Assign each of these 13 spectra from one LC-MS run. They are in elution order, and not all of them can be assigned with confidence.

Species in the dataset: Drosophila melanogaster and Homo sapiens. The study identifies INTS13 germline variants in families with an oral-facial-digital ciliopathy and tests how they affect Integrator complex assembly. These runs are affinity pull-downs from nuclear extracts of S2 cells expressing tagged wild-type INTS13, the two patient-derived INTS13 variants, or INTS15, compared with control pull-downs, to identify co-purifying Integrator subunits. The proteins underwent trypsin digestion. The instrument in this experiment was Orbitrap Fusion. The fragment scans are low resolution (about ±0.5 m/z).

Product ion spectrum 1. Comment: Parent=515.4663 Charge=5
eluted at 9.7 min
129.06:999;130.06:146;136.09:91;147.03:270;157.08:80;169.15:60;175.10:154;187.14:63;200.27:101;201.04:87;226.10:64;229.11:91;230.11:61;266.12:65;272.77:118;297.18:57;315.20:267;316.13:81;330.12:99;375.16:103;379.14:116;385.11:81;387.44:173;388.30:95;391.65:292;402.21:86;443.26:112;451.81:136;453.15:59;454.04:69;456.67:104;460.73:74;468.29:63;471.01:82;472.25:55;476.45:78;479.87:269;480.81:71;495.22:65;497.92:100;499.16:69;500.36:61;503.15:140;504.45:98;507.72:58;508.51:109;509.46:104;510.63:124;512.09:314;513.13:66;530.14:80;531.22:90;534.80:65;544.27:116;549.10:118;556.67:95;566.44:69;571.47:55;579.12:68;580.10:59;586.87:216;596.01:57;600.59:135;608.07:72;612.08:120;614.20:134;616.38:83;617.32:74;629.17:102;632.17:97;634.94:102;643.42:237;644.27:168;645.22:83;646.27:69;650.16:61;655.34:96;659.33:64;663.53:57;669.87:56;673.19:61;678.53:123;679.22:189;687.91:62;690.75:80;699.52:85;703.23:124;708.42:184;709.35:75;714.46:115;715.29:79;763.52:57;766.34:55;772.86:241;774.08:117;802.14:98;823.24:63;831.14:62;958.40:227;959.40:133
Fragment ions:
mz,ion
147.03,y1 +K
315.20,y3 +PA
443.26,y4 +K
544.27,y5 +T
272.77,y5++
673.19,y6 +E
958.40,y9 +PST
479.87,y9++
708.42,y13++
772.86,y14++ +E
402.21,b4
530.14,b5 +K
659.33,b6 +E
330.12,b6++
129.06,y1-H2O
297.18,y3-H2O
655.34,y6-H2O
385.11,b4-NH3
512.09,precursor-H2O^5
959.40,y9 isotope
Likeliest peptide: KSADKEN[Deamidated]GVVEEEAKPSTETKPAK (more likely than not) or KSADKENGVVEEEAKPSTETKPAK selected as M+1 (less likely)
Either deamidation, or the instrument picked a heavier isotope.
Neutral mass: 2572.295 Da

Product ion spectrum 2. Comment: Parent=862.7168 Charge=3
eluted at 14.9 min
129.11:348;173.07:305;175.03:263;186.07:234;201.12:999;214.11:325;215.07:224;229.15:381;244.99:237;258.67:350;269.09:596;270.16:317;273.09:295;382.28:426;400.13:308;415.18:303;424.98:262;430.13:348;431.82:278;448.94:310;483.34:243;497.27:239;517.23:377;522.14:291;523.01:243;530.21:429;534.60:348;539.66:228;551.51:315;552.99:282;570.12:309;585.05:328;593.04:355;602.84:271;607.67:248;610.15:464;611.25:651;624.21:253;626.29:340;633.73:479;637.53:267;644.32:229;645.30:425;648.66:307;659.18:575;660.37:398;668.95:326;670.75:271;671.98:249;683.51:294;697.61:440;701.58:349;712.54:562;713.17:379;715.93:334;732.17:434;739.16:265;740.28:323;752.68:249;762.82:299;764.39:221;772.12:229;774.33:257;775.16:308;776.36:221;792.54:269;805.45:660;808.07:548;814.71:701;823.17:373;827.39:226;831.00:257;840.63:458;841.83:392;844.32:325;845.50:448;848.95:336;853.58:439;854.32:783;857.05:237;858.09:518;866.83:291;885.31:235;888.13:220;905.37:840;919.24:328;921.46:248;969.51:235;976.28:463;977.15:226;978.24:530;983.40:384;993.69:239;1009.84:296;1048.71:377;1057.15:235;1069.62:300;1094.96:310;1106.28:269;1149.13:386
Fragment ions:
mz,ion
175.03,y1 +R
430.13,y4 +PAS
517.23,y5 +S
659.18,y7 +AA
774.33,y8 +D
905.37,y9 +M
269.09,b2 +MH
624.21,b5 +LQN
431.82,b7++ +TH
713.17,b12++
840.63,b15++ +NAA
244.99,y2-NH3
805.45,y16++ or b14++
976.28,y10 or b8
Likeliest peptide: MHLQNTHNTMESNAAMDAASPASR selected as M+1 (almost certain)
Modifications: none; Matched intensity: 17%; Neutral mass: 2585.129 Da (M+1 peak)

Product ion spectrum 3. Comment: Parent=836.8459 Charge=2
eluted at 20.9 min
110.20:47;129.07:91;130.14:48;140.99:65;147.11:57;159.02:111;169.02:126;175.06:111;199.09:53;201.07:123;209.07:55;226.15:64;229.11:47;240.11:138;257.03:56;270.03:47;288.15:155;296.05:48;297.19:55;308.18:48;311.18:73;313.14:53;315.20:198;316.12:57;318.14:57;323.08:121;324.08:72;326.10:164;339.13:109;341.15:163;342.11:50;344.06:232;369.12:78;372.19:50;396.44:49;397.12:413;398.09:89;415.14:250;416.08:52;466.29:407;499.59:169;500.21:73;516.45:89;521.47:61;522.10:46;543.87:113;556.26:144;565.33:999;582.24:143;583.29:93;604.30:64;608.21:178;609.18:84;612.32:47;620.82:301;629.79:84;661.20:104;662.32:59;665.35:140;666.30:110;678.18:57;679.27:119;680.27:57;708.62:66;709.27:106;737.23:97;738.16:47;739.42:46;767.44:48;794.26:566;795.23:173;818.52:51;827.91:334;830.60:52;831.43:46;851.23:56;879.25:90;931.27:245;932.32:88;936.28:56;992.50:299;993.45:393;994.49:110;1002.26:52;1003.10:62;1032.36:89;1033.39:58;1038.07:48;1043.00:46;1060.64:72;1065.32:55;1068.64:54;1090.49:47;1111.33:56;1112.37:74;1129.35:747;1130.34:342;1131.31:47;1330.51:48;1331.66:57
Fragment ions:
mz,ion
175.06,y1 +R
608.21,y4 +SWC[Carbamidomethyl]
737.23,y5 +E
794.26,y6 +G
931.27,y7 +H
466.29,y7++
1032.36,y8 +T
1129.35,y9 +P
565.33,y9++
629.79,y10++ +E
665.35,y11++ +A
709.27,y12++ +S
257.03,b2 +C[Pyro-carbamidomethyl]I
344.06,b3 +S
415.14,b4 +A
879.25,b8
936.28,b9 +G
1065.32,b10 +E
318.14,y2-NH3
1111.33,y9-H2O
1112.37,y9-NH3
556.26,y9-H2O++
620.82,y10-H2O++
326.10,b3-H2O
397.12,b4-H2O
229.11,a2
827.91,precursor-H2O++
159.02,imm W
398.09,b4-H2O isotope
416.08,b4 isotope
609.18,y4 isotope
738.16,y5 isotope
795.23,y6 isotope
932.32,y7 isotope
1033.39,y8 isotope
1130.34,y9 isotope
Likeliest peptide: C[Pyro-carbamidomethyl]ISAEPTHGESWC[Carbamidomethyl]R (more likely than not)
Neutral mass: 1671.677 Da

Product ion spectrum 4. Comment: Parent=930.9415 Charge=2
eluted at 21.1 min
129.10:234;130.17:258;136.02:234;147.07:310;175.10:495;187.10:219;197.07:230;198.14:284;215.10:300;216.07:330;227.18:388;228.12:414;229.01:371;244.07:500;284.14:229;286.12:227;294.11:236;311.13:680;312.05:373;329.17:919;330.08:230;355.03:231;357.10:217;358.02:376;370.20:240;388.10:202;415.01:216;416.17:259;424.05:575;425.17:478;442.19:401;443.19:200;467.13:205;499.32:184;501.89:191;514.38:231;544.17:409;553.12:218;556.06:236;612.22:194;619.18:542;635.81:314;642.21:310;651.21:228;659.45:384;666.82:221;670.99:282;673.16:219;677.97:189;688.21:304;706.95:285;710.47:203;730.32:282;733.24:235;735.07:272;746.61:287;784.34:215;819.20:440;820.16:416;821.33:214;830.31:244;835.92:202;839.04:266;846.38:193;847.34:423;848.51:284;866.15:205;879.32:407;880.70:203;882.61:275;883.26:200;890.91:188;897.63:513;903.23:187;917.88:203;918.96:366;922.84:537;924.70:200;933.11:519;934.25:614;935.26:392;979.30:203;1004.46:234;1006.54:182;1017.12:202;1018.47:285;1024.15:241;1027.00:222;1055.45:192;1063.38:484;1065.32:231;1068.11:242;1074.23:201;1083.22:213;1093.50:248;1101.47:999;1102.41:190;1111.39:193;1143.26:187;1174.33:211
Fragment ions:
mz,ion
175.10,y1 +R
416.17,y3 +QL
544.17,y4 +Q
659.45,y5 +D
819.20,y6 +C[Carbamidomethyl]
934.25,y7 +N[Deamidated]
1063.38,y8 +E
710.47,y11++ +IDQ
228.12,b2 +LN
329.17,b3 +T
442.19,b4 +I
311.13,b3-H2O
935.26,y7 isotope
Likeliest peptide: LNTIIDQEN[Deamidated]C[Carbamidomethyl]DQQLR (highly likely)
Modifications: deamidation on N9 and carbamidomethylation on C10; Matched intensity: 20%; Neutral mass: 1859.868 Da

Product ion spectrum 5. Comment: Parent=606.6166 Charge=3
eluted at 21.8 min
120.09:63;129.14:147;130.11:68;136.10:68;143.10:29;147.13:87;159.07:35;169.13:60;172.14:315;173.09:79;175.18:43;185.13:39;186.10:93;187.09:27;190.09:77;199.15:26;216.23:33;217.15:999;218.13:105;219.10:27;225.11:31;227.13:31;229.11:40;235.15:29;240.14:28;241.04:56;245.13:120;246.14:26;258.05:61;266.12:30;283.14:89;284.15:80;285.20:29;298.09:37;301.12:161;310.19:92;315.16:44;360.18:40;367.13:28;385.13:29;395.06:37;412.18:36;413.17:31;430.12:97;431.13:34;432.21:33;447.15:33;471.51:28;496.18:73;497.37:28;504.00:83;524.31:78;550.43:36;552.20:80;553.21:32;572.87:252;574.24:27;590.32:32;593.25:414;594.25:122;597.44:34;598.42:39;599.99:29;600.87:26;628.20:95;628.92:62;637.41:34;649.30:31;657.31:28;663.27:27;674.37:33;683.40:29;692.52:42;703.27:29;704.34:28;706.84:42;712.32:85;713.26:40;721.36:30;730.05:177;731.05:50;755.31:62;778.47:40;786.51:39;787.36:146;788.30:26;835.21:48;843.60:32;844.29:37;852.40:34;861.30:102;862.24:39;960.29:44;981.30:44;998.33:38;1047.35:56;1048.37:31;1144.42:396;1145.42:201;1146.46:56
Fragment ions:
mz,ion
147.13,y1 +K
310.19,y2 +Y
496.18,y3 +W
593.25,y4 +P
861.30,y6 +MH
1144.42,y9 +PSV
572.87,y9++
730.05,y12++ +GQE
787.36,y13++ +N[Deamidated]
245.13,b2 +MI
360.18,b3 +N[Deamidated]
674.37,b6 +GQE
430.12,b8++ +PS
129.14,y1-H2O
712.32,y5-H2O
628.20,y10-H2O++
217.15,a2
136.10,imm Y
159.07,imm W
497.37,y3 isotope
594.25,y4 isotope
862.24,y6 isotope
1145.42,y9 isotope
Likeliest peptide: MIN[Deamidated]GQEPSVMHPWYK (almost certain)
Modifications: deamidation on N3; Matched intensity: 51%; Neutral mass: 1816.828 Da

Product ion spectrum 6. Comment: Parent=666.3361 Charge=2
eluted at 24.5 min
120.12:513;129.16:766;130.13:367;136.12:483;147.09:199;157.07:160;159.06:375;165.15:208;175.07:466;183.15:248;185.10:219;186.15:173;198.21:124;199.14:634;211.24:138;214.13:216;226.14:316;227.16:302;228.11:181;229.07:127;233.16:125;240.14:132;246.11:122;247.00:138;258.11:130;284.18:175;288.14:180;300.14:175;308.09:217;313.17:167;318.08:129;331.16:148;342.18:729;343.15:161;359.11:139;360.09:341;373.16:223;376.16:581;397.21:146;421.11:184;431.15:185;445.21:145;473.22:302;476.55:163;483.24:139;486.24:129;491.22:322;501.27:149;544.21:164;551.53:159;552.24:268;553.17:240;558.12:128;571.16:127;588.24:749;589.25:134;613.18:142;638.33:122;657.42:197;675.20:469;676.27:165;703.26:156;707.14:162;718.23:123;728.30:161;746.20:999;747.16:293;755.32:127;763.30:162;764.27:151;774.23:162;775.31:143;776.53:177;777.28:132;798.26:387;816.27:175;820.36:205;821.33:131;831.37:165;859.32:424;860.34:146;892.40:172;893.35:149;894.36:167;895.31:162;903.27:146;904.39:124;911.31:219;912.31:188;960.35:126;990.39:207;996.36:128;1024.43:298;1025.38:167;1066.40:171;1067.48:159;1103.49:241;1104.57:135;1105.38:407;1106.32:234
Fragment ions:
mz,ion
175.07,y1 +R
376.16,y3 +SN
491.22,y4 +N[Deamidated]
588.24,y5 +P
675.20,y6 +S
746.20,y7 +A
859.32,y8 +L
990.39,y9 +M
1105.38,y10 +D
342.18,b3 +LLD
473.22,b4 +M
157.07,y1-H2O
359.11,y3-NH3
728.30,y7-H2O
199.14,a2
445.21,a4
589.25,y5 isotope
676.27,y6 isotope
747.16,y7 isotope
860.34,y8 isotope
1106.32,y10 isotope
Likeliest peptide: LLDMLASPN[Deamidated]SNR (highly likely) or LLDMLASPNSN[Deamidated]R (less likely)
These differ only in where the modification sits.
Modifications: deamidation on N9; Matched intensity: 34%; Neutral mass: 1330.658 Da

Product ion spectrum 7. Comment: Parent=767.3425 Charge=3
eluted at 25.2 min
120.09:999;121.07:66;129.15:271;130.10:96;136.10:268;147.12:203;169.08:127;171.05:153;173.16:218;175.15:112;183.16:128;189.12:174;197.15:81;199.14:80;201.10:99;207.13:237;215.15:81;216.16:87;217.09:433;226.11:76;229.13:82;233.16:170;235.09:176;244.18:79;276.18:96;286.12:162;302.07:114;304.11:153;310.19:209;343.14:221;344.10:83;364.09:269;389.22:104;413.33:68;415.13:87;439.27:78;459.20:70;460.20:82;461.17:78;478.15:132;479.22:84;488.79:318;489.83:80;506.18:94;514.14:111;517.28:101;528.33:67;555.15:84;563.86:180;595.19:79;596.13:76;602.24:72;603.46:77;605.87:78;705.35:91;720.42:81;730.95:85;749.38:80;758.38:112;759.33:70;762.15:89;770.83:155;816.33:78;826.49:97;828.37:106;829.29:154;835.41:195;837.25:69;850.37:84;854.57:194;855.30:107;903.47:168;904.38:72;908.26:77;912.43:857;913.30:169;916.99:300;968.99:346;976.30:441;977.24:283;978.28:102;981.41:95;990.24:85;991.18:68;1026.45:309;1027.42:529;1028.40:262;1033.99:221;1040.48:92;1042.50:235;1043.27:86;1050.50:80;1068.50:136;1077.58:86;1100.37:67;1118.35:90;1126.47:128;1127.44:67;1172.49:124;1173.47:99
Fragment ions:
mz,ion
147.12,y1 +K
310.19,y2 +Y
439.27,y3 +E
602.24,y4 +Y
1118.35,y8
705.35,y10++ +YK
762.15,y11++ +L
826.49,y12++ +E
912.43,y14++ +N[Deamidated]G
968.99,y15++ +I
1042.50,y16++ +F
217.09,b2 +TD
364.09,b3 +F
1077.58,b17++
129.15,y1-H2O
199.14,b2-H2O
459.20,b4-H2O
189.12,a2
120.09,imm F
136.10,imm Y
Likeliest peptide: TDFIN[Deamidated]GELYKEEEEYEYK (more likely than not)
Neutral mass: 2299.006 Da

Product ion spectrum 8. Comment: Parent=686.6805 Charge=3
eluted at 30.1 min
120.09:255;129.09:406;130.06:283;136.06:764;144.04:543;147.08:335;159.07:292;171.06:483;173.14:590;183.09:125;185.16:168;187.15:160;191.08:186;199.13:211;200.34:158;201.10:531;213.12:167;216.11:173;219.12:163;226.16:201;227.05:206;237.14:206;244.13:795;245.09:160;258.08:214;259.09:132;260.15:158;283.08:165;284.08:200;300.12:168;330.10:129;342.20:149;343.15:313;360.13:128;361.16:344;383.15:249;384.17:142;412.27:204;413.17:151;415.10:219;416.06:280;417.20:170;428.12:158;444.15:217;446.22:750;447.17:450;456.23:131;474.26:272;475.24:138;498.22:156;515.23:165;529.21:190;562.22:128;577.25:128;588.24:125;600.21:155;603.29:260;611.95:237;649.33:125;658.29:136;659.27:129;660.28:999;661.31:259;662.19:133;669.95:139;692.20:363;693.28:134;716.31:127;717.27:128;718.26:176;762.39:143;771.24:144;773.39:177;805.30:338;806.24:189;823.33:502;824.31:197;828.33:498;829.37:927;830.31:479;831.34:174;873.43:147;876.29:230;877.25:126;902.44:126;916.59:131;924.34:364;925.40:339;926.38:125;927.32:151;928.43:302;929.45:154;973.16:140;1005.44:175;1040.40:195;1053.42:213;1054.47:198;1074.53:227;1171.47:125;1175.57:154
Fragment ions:
mz,ion
147.08,y1 +K
260.15,y2 +L
361.16,y3 +T
474.26,y4 +I
603.29,y5 +E
660.28,y6 +G
823.33,y7 +Y
412.27,y7++
924.34,y8 +T
1053.42,y9 +E
244.13,b2 +DK
416.06,b4 +N[Deamidated]G
529.21,b5 +I
692.20,b6 +Y
805.30,b7 +L
876.29,b8 +A
1005.44,b9 +E
129.09,y1-H2O
343.15,y3-H2O
456.23,y4-H2O
227.05,b2-NH3
136.06,imm Y
661.31,y6 isotope
693.28,b6 isotope
806.24,b7 isotope
824.31,y7 isotope
877.25,b8 isotope
Likeliest peptide: DKN[Deamidated]GIYLAEETYGEITLK (highly likely)
Modifications: deamidation on N3; Matched intensity: 35%; Neutral mass: 2057.020 Da

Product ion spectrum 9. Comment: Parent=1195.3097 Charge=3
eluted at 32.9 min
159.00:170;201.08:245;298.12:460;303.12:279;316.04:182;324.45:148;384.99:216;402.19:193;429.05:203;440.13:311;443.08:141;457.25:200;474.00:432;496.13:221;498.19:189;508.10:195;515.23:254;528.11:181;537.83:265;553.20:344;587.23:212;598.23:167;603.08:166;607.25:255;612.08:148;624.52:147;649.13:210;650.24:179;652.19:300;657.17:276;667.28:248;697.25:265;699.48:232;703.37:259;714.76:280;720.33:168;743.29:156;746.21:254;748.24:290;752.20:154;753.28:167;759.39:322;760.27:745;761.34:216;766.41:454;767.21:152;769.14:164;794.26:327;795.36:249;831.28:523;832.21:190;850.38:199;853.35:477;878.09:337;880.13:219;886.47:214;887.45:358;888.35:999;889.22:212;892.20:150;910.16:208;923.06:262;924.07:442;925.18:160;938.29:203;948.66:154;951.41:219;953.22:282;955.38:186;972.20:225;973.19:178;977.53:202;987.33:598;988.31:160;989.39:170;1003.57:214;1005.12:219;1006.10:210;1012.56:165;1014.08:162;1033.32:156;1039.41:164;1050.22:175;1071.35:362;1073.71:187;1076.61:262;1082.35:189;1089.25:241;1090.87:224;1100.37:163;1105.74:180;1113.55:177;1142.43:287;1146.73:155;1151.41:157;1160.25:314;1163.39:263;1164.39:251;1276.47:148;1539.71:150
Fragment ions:
mz,ion
474.00,y4
760.27,y7 +GTQ
831.28,y8 +A
888.35,y9 +G
987.33,y10 +V
1100.37,y11 +I
1539.71,y16
440.13,b4
553.20,b5 +L
1163.39,b11
1276.47,b12 +L
887.45,b16++
923.06,b17++ +A
1071.35,b20++ +VTP
743.29,y7-NH3
1014.08,b19-H2O++
761.34,y7 isotope
832.21,y8 isotope
889.22,y9 isotope
988.31,y10 isotope
Likeliest peptide: HNTSLLEN[Deamidated]GPVLQQQLAVTPTVAAIVGAGTQAQQK (highly likely)
Modifications: deamidation on N8; Matched intensity: 27%; Neutral mass: 3582.907 Da

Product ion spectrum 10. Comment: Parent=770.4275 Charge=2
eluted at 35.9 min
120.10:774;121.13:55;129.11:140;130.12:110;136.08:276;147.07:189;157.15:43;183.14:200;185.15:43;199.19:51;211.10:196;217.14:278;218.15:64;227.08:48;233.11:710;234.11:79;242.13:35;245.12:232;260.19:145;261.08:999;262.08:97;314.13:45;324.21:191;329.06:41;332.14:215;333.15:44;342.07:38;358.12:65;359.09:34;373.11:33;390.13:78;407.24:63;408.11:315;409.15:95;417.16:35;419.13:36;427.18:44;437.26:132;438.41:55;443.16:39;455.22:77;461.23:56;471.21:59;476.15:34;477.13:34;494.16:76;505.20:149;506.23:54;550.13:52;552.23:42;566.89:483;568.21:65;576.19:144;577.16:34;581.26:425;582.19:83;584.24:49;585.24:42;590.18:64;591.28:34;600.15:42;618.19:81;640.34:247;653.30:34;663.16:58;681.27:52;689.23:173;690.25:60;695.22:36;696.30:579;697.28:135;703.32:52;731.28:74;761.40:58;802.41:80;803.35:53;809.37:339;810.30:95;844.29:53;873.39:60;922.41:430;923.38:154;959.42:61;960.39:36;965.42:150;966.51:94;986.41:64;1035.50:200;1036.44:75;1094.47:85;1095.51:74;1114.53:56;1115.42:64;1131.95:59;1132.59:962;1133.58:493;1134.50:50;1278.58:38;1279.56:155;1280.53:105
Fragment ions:
mz,ion
147.07,y1 +K
260.19,y2 +I
407.24,y3 +F
494.16,y4 +S
581.26,y5 +S
696.30,y6 +N[Deamidated]
809.37,y7 +I
922.41,y8 +L
1035.50,y9 +I
1132.59,y10 +P
566.89,y10++
1279.56,y11 +F
640.34,y11++
261.08,b2 +YP
408.11,b3 +F
505.20,b4 +P
618.19,b5 +I
731.28,b6 +L
959.42,b8 +IN[Deamidated]
129.11,y1-H2O
242.13,y2-H2O
476.15,y4-H2O
1114.53,y10-H2O
233.11,a2
590.18,a5
703.32,a6
761.40,precursor-H2O++
120.10,imm F
409.15,b3 isotope
506.23,b4 isotope
582.19,y5 isotope
697.28,y6 isotope
810.30,y7 isotope
923.38,y8 isotope
960.39,b8 isotope
1036.44,y9 isotope
Likeliest peptide: YPFPILIN[Deamidated]SSFIK (almost certain)
Modifications: deamidation on N8; Matched intensity: 61%; Neutral mass: 1538.840 Da

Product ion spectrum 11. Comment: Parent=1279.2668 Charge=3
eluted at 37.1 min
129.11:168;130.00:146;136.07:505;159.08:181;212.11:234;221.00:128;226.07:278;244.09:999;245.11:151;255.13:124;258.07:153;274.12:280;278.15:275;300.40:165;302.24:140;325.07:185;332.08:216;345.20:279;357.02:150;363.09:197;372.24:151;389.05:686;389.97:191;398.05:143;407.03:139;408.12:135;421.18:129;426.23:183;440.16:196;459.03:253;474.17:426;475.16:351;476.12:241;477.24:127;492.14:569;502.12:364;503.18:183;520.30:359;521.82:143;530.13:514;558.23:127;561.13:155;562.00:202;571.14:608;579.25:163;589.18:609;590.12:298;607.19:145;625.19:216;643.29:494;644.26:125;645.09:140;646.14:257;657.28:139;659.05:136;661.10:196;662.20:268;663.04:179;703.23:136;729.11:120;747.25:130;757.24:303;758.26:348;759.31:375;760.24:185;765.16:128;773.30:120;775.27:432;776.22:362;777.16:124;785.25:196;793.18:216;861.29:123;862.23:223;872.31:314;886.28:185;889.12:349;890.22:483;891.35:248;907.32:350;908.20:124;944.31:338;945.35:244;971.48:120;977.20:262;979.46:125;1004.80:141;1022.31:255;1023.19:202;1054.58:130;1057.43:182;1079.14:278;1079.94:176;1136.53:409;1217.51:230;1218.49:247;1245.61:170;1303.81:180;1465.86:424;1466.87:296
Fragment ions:
mz,ion
244.09,y2 +PK
345.20,y3 +T
530.13,y5 +NA
643.29,y6 +I
758.26,y7 +D
944.31,y8 +W
1057.43,y9 +L
1217.51,y10 +C[Carbamidomethyl]
1022.31,y18++
1079.14,y19++ +L
1245.61,y22++ +GYL
407.03,b4
520.30,b5 +L
607.19,b6 +S
793.18,b7 +W
907.32,b8 +N
129.11,y1-H2O
226.07,y2-H2O
625.19,y6-H2O
332.08,b3-H2O
389.05,b4-H2O
502.12,b5-H2O
589.18,b6-H2O
775.27,b7-H2O
136.07,imm Y
159.08,imm W
389.97,b4-H2O isotope
590.12,b6-H2O isotope
644.26,y6 isotope
908.20,b8 isotope
945.35,y8 isotope
Likeliest peptide: EGYGLSWNPNLN[Deamidated]GYLLSASDDHTIC[Carbamidomethyl]LWDINATPK (more likely than not) or EGYGLSWNPN[Deamidated]LNGYLLSASDDHTIC[Carbamidomethyl]LWDINATPK (less likely) or EGYGLSWN[Deamidated]PNLNGYLLSASDDHTIC[Carbamidomethyl]LWDINATPK (less likely)
These differ only in where the modification sits.
Neutral mass: 3834.779 Da

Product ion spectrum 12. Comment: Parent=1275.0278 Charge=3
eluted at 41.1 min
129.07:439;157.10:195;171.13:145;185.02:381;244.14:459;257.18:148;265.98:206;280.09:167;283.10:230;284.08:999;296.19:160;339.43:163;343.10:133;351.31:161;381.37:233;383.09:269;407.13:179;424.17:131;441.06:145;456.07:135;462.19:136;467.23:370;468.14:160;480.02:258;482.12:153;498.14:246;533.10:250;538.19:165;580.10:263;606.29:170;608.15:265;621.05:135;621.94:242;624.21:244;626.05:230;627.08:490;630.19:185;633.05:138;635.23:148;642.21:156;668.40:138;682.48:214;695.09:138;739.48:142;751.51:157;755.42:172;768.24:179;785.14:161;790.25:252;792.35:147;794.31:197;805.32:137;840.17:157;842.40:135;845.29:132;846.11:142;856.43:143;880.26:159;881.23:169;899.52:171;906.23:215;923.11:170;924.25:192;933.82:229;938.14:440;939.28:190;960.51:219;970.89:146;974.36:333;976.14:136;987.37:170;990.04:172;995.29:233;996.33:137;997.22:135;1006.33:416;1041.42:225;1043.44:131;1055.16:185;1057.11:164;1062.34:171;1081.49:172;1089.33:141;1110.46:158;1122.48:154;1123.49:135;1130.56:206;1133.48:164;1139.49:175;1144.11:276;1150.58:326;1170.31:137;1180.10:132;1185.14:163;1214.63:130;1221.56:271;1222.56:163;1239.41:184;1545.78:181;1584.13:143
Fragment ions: none
Likeliest peptide: unknown
Neutral mass: 3822.062 Da

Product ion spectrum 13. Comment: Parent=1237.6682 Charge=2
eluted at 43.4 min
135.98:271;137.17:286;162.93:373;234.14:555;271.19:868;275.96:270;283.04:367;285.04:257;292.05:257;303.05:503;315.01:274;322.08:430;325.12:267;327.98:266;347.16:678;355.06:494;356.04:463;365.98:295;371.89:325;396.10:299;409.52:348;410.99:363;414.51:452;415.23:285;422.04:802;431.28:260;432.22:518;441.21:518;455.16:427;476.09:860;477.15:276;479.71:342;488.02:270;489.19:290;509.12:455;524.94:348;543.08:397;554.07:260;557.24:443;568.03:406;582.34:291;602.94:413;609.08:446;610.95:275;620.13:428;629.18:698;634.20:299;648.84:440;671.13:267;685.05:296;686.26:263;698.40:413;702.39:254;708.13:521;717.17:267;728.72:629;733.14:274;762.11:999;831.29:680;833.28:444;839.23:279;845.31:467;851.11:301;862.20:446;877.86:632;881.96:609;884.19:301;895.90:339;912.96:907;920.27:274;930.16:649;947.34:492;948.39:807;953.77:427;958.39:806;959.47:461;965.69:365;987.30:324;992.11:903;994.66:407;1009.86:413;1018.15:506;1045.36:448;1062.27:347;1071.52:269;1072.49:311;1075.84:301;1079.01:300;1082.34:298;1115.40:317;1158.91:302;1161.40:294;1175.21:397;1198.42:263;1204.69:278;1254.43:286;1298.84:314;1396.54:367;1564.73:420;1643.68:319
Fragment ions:
mz,ion
476.09,y4
717.17,y6 +LQ
958.39,y9 +GAL
1071.52,y10 +I
698.40,y13++ +PQV
912.96,y17++
948.39,y18++ +A
303.05,b4
762.11,b8
833.28,b9 +A
947.34,b10 +N
1643.68,b17
285.04,b4-H2O
477.15,y4 isotope
959.47,y9 isotope
Likeliest peptide: SGSAFQAIANMPQVIGALLQTTVR selected as M+1 (highly likely)
Modifications: none; Matched intensity: 19%; Neutral mass: 2473.322 Da (M+1 peak)